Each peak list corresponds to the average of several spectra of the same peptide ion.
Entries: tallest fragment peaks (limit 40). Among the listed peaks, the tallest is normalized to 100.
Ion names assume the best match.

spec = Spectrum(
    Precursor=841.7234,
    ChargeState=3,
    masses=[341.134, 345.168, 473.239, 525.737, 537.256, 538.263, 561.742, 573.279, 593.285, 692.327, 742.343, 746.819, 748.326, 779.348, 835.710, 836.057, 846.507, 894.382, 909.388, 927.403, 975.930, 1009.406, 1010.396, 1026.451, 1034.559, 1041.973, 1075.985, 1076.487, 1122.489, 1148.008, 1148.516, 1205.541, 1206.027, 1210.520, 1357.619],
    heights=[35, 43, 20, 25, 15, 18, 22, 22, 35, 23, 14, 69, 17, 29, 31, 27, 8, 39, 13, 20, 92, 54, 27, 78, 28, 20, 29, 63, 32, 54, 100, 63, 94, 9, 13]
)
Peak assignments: 593.285 y5, 779.348 y7, 894.382 y8, 1009.406 y9, 1122.489 y10, 561.742 y10++, 927.403 y17++, 975.930 y18++, 1026.451 y19++, 1075.985 y20++, 1148.008 y22++, 1205.541 y23++, 573.279 b6, 525.737 b11-H2O++, 692.327 b14-H2O++, 835.710 precursor-H2O+++, 345.168 int(GSVT), 836.057 precursor-H2O+++ 13C, 1010.396 y9 13C, 1076.487 y20++ 13C, 1148.516 y22++ 13C, 1206.027 y23++ 13C
Rank 1: IDGSVTPSSHSVFSIDDDAVDTMK - 90%
Bonds covered: 11 of 23

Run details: The sample was sourced from Zea mays. Dissociation method: CID.